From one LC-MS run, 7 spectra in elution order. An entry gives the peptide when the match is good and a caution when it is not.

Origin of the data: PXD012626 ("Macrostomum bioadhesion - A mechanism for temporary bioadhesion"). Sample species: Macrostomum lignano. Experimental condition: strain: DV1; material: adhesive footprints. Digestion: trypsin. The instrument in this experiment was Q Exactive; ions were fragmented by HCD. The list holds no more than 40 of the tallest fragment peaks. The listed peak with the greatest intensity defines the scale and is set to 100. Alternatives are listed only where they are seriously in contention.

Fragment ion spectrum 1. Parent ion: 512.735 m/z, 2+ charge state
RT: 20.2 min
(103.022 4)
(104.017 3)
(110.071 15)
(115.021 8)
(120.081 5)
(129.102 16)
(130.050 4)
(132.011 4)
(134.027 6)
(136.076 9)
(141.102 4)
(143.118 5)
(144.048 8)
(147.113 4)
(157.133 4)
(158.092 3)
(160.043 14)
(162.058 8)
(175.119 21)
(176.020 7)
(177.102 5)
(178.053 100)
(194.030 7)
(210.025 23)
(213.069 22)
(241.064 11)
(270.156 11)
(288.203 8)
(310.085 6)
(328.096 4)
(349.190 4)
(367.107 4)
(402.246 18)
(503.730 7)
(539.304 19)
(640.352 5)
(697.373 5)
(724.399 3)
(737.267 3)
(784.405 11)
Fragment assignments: 175.119 y1 | 288.203 y2 | 402.246 y3 | 539.304 y4 | 270.156 y4 2+ | 640.352 y5 | 697.373 y6 | 349.190 y6 2+ | 784.405 y7 | 241.064 b2 | 328.096 b3 | 737.267 b7 | 158.092 y1-NH3 | 310.085 b3-H2O | 367.107 b4-H2O | 213.069 a2 | 503.730 p-H2O 2+ | 110.071 H immonium
Suggested sequence: C(+39.99)PSGTHNIR, more likely than not, 70%

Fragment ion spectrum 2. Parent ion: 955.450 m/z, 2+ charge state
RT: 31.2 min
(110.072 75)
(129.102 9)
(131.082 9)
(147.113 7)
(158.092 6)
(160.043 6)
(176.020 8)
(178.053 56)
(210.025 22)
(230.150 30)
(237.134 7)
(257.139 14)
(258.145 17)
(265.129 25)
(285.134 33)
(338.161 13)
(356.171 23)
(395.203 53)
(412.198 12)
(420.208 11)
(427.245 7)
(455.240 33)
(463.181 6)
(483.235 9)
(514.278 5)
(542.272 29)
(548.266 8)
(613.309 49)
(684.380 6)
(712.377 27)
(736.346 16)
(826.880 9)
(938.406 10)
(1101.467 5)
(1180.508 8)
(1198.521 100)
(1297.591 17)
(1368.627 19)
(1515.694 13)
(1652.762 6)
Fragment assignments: 147.113 y1 | 420.208 y4 | 548.266 y5 | 736.346 y7 | 938.406 y9 | 1101.467 y10 | 1198.521 y11 | 1297.591 y12 | 1368.627 y13 | 1515.694 y14 | 1652.762 y15 | 826.880 y15 2+ | 258.145 b2 | 395.203 b3 | 542.272 b4 | 613.309 b5 | 712.377 b6 | 129.102 y1-H2O | 1180.508 y11-H2O | 131.082 a1 | 230.150 a2 | 514.278 a4 | 684.380 a6 | 237.134 internal VH | 257.139 internal HF-CO | 285.134 internal HF | 356.171 internal HFA | 455.240 internal VHFA | 463.181 internal PYSD | 110.072 H immonium
Suggested sequence: (+57.02)-TVHFAVPYSDSTQGSEK, more likely than not, 70%

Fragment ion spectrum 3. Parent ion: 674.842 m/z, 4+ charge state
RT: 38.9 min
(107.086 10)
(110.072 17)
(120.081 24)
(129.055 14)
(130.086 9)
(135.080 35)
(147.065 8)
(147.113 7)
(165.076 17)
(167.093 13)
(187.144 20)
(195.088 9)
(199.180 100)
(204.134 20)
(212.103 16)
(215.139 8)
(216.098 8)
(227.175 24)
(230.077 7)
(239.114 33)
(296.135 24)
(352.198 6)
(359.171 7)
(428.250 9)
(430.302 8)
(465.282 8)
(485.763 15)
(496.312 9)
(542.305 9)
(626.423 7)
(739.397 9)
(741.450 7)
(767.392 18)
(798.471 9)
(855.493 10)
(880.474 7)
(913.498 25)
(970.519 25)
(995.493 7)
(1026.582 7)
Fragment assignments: 352.198 y5 2+ | 741.450 b6 | 855.493 b7 | 428.250 b7 2+ | 970.519 b8 | 485.763 b8 2+ | 542.305 b9 2+ | 120.081 F immonium
Suggested sequence: VLDRRTNDLFC(+57.02)LC(+57.02)LESLQWTR via the M+1 peak, more likely than not, 70%

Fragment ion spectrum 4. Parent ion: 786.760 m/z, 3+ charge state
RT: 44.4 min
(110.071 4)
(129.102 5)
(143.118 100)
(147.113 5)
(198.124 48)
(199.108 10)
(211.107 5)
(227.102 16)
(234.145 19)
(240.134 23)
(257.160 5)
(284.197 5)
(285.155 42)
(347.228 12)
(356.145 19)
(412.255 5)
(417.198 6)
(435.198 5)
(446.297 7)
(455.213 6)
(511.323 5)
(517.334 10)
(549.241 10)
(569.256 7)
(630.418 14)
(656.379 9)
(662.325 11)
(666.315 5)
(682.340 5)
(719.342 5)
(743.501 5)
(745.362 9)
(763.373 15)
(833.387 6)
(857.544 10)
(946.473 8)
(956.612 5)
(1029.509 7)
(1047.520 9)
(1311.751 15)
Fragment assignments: 147.113 y1 | 234.145 y2 | 347.228 y3 | 446.297 y4 | 517.334 y5 | 630.418 y6 | 743.501 y7 | 857.544 y8 | 956.612 y9 | 1311.751 y12 | 656.379 y12 2+ | 285.155 b2 | 719.342 b6 | 833.387 b7 | 417.198 b7 2+ | 946.473 b8 | 1047.520 b9 | 129.102 y1-H2O | 1029.509 b9-H2O | 143.118 a1 | 257.160 a2 | 199.108 internal TP | 227.102 internal PE | 284.197 internal LAV | 356.145 internal PEE | 412.255 internal NILA | 435.198 internal PAEH | 455.213 internal PEEV | 549.241 internal PAEHN | 569.256 internal PEEVN | 662.325 internal PAEHNL | 682.340 internal PEEVNI | 110.071 H immonium
Suggested sequence: (+57.02)-LNPAEHNLTPEEVNILAVISK, more likely than not, 70%

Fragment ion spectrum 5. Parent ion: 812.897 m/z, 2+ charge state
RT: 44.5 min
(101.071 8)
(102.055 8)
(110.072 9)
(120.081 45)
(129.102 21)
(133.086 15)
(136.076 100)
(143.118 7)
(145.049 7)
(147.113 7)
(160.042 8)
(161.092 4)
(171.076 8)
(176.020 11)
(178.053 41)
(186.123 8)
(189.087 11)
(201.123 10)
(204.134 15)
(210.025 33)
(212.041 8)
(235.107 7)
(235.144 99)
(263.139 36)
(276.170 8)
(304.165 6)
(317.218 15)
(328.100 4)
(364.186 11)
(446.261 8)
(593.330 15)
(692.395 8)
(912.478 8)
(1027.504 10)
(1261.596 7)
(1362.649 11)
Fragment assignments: 147.113 y1 | 204.134 y2 | 317.218 y3 | 446.261 y4 | 593.330 y5 | 692.395 y6 | 912.478 y8 | 1027.504 y9 | 1261.596 y11 | 1362.649 y12 | 263.139 b2 | 364.186 b3 | 129.102 y1-H2O | 186.123 y2-H2O | 235.144 a2 | 161.092 internal TS-CO | 171.076 internal TS-H2O | 189.087 internal TS | 201.123 internal VT | 235.107 internal SF | 102.055 E immonium | 120.081 F immonium | 136.076 Y immonium
Suggested sequence: YVTSFN(+0.98)GYVFELGK, almost certain, 98%

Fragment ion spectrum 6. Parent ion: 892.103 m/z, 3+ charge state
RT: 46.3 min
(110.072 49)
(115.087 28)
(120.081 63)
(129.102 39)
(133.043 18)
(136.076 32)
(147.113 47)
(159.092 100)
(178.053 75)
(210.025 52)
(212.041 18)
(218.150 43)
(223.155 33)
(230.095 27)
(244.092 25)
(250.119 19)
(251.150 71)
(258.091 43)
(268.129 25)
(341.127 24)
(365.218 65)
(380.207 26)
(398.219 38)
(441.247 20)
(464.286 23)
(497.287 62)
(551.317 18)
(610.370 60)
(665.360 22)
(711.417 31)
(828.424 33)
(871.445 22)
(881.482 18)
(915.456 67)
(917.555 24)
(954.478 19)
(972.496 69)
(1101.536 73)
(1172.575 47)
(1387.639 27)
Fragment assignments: 147.113 y1 | 218.150 y2 | 365.218 y3 | 464.286 y4 | 551.317 y5 | 665.360 y6 | 828.424 y7 | 915.456 y8 | 1101.536 y9 | 1172.575 y10 | 251.150 b2 | 398.219 b3 | 497.287 b4 | 610.370 b5 | 711.417 b6 | 871.445 b7 | 972.496 b8 | 1387.639 b12 | 129.102 y1-H2O | 380.207 b3-H2O | 954.478 b8-H2O | 223.155 a2 | 230.095 internal PC(+57.02)-CO | 258.091 internal PC(+57.02) | 110.072 H immonium | 120.081 F immonium | 133.043 C(cam) immonium | 136.076 Y immonium | 159.092 W immonium
Suggested sequence: HLFVLTC(+57.02)TPC(+57.02)TGLAWSYNSVFAK via the M+2 peak, almost certain, 99%

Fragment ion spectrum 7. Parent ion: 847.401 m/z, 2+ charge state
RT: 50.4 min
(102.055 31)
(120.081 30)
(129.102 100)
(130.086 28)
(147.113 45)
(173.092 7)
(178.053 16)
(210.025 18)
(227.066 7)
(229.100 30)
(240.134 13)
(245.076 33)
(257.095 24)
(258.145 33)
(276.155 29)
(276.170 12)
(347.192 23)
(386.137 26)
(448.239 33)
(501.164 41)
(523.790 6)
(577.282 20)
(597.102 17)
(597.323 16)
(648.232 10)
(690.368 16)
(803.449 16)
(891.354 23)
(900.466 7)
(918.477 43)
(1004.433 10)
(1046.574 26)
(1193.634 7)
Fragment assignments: 147.113 y1 | 276.155 y2 | 347.192 y3 | 448.239 y4 | 577.282 y5 | 690.368 y6 | 803.449 y7 | 918.477 y8 | 1046.574 y9 | 523.790 y9 2+ | 1193.634 y10 | 597.323 y10 2+ | 257.095 b2 | 386.137 b3 | 501.164 b4 | 648.232 b5 | 891.354 b7 | 1004.433 b8 | 129.102 y1-H2O | 130.086 y1-NH3 | 258.145 y2-H2O | 900.466 y8-H2O | 229.100 a2 | 173.092 internal TA | 227.066 internal ED-H2O | 245.076 internal ED | 276.170 internal FK | 102.055 E immonium | 120.081 F immonium
Suggested sequence: C(+39.99)IEDFKDLLETAEK, more likely than not, 75%